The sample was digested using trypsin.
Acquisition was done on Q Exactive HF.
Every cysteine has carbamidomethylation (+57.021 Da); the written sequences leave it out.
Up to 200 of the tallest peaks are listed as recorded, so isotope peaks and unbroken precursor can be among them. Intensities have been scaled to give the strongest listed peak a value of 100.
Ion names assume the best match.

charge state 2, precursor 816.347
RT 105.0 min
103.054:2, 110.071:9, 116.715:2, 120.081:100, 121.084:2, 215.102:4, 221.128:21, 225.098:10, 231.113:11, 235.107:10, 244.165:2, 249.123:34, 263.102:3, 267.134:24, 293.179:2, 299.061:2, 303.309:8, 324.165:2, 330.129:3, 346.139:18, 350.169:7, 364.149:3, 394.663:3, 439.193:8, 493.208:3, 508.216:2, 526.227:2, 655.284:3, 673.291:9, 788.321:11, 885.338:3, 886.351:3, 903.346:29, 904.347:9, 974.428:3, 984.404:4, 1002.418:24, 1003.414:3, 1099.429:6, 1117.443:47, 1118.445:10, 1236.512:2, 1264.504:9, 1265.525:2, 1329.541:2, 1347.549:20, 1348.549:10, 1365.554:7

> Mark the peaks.
267.134: y2 +FT; 225.098: b2 +HS; 324.165: b3 +V; 439.193: b4 +D; 526.227: b5 +S; 673.291: b6 +F; 788.321: b7 +D; 394.663: b7 2+; 903.346: b8 +D; 1002.418: b9 +V; 1117.443: b10 +D; 1264.504: b11 +F; 1365.554: b12 +T; 249.123: y2-H2O; 350.169: y3-H2O; 508.216: b5-H2O; 655.284: b6-H2O; 885.338: b8-H2O; 984.404: b9-H2O; 1099.429: b10-H2O; 1347.549: b12-H2O; 1236.512: a11; 215.102: internal VD; 235.107: internal SF; 263.102: internal FD; 330.129: internal DDV; 346.139: internal DFT-H2O; 364.149: internal DFT; 110.071: imm H; 120.081: imm F; 121.084: imm F isotope; 904.347: b8 isotope; 1003.414: b9 isotope; 1118.445: b10 isotope; 1348.549: b12-H2O isotope

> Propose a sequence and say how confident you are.
HSVDSFDDVDFTFT
Conf.: 99%
Could also be: none close

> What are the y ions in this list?
y2.

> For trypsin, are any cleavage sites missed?
It has none.

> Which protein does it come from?
Uncharacterized protein (AWC38_SpisGene4534, A0A2B4SQ90), residues 122 to 135; number of other genes with the same peptide: 2.

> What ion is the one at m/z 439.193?
The signal at m/z 439.193 corresponds to b4, namely the first 4 residues (HSVD), charge 1+.